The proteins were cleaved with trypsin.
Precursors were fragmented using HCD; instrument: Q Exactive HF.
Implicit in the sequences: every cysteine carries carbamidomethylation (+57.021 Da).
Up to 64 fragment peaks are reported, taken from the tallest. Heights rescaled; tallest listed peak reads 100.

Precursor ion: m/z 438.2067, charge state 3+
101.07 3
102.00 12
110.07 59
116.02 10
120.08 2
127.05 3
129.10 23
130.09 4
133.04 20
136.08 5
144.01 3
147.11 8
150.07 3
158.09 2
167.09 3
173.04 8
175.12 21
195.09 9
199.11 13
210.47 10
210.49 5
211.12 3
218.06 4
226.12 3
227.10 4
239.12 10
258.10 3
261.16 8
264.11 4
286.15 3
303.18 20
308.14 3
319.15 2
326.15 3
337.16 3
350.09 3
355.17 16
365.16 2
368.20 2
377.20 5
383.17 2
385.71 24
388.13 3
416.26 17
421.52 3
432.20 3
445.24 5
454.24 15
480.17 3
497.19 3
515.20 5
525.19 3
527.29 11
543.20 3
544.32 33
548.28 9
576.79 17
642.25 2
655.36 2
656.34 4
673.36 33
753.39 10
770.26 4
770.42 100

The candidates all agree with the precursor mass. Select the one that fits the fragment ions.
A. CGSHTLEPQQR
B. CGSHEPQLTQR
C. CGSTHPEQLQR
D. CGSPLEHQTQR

Final answer: C, CGSTHPEQLQR. Totals of matched b and y ions: 8 for A, 5 for B, 12 for C and 5 for D.

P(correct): 99%
Fragment assignments: imm(Q) 101.07; imm(H) 110.07; a1 133.04; y1-NH3 158.09; y1 175.12; internal PE-CO 199.11; internal TH-CO 211.12; b2 218.06; internal PE 227.10; internal TH 239.12; y2-NH3 286.15; y2 303.18; internal STH-H2O 308.14; internal STH 326.15; y6-NH3++ 377.20; internal GSTH 383.17; y6++ 385.71; b4-H2O 388.13; y3 416.26; precursor-H2O+++ 432.20; y7-H2O++ 445.24; y7++ 454.24; a5 515.20; b5-H2O 525.19; y4-NH3 527.29; b5 543.20; y4 544.32; y9++ 548.28; y10++ 576.79; y5-H2O 655.36; y5-NH3 656.34; y5 673.36; y6-NH3 753.39; y6 770.42